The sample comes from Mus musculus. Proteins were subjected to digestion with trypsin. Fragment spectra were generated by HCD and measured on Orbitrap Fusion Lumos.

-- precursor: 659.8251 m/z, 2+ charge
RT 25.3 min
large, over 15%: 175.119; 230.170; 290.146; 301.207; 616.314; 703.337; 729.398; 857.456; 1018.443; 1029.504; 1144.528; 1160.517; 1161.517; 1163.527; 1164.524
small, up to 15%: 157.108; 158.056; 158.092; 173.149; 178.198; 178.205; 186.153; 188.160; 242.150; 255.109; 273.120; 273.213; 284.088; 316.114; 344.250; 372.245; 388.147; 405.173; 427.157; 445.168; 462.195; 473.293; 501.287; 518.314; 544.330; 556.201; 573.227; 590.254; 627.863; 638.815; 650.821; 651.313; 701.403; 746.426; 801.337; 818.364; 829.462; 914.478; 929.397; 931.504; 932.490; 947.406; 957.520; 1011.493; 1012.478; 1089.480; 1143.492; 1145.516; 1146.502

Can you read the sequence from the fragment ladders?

For precursor m/z 659.8251 and charge 2+: neutral mass 1317.636 Da.

y series, reading in from the C-terminus, initial value water plus a proton (19.018):
y1 175.119: +156.101 = R
y2 290.146: +115.027 = D
y3 405.173: +115.027 = D
y4 462.195: +57.022 = G
y5 590.254: +128.059 = Q
y6 703.337: +113.083 = L/I
y7 818.364: +115.027 = D
y8 947.406: +129.042 = E
y9 1018.443: +71.037 = A
Step from the last y ion to MH+: 300.20 = A with the terminal +229.16

b ladder, starting at 1.007 for a proton, read from the N-terminus:
b1 301.207: +300.200 = A with the terminal +229.16
b2 372.245: +71.038 = A
b3 501.287: +129.042 = E
b4 616.314: +115.027 = D
b5 729.398: +113.084 = L/I
b6 857.456: +128.058 = Q
b7 914.478: +57.022 = G
b8 1029.504: +115.026 = D
b9 1144.528: +115.024 = D
Remaining mass between the last b ion and MH+ - H2O: 156.10 = R

Matched to [TMT6plex]-AAEDIQGDDR, 1317.636 Da calc. The steps do not tell L from I, so the letters chosen there are not shown by the ladders.

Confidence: confident
Interpreted peaks: 157.108 [y1-H2O+], 158.092 [y1-NH3+], 175.119 [y1+], 230.170 [intact tag], 242.150 [IQ internal], 273.120 [y2-NH3+], 273.213 [a1+], 290.146 [y2+], 301.207 [b1+], 316.114 [AED internal], 344.250 [a2+], 372.245 [b2+], 388.147 [y3-NH3+], 405.173 [y3+], 445.168 [y4-NH3+], 462.195 [y4+], 473.293 [a3+], 501.287 [b3+], 573.227 [y5-NH3+], 590.254 [y5+], 616.314 [b4+], 650.821 [parent-H2O++], 651.313 [parent-NH3++], 701.403 [a5+], 703.337 [y6+], 729.398 [b5+], 801.337 [y7-NH3+], 818.364 [y7+], 829.462 [a6+], 857.456 [b6+], 914.478 [b7+], 929.397 [y8-H2O+], 947.406 [y8+], 1011.493 [b8-H2O+], 1012.478 [b8-NH3+], 1018.443 [y9+], 1029.504 [b8+], 1144.528 [b9+]